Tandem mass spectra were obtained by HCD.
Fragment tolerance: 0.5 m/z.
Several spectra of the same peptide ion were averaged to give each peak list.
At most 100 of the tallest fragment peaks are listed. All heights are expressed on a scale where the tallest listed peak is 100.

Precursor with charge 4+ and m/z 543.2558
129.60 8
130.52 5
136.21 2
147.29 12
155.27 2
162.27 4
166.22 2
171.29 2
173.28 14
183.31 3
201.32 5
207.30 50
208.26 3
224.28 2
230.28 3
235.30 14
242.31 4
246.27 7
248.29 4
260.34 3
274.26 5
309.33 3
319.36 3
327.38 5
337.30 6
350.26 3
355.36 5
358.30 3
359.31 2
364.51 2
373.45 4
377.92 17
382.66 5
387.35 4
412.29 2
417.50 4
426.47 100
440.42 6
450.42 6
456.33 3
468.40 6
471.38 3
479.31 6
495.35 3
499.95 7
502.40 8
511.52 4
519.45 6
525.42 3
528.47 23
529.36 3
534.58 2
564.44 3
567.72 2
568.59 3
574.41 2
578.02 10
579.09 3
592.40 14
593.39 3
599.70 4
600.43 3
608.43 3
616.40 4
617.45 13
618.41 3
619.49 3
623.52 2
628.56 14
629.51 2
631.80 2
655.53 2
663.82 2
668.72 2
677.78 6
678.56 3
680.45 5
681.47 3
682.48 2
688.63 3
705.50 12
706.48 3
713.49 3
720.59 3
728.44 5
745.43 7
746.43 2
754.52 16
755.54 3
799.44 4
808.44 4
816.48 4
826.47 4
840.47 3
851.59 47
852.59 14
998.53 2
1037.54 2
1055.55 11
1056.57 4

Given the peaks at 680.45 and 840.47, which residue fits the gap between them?
The residue mass of cysteine (C) with carbamidomethylation is 160.03, which matches the gap of 160.02.

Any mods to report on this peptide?
Yes, the peptide bears carbamidomethylation on C1 and carbamidomethylation on C14.

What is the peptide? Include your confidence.
C[+57.0215]LLDNEAVTVGGTC[+57.0215]HSHATK
ID confidence: 0.99
Runners-up: none

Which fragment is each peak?
147.29 y1, 248.29 y2, 319.36 y3, 456.33 y4, 680.45 y6, 840.47 y7, 1055.55 y10, 528.47 y10++, 628.56 y12++, 274.26 b2, 387.35 b3, 502.40 b4, 616.40 b5, 745.43 b6, 816.48 b7, 246.27 a2, 578.02 y11++ or b11-H2O++, 681.47 y6 isotope, 746.43 b6 isotope, 1056.57 y10 isotope

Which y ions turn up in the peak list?
y1, y2, y3, y4, y6, y7, y10 and y12.

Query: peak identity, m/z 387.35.
Peak at m/z 387.35, assigned b3: the first 3 residues (CLL), charge 1+.

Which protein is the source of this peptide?
Catalase isozyme 1 (CAT1, P18122), residues 234 to 253.

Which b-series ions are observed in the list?
b2, b3, b4, b5, b6 and b7.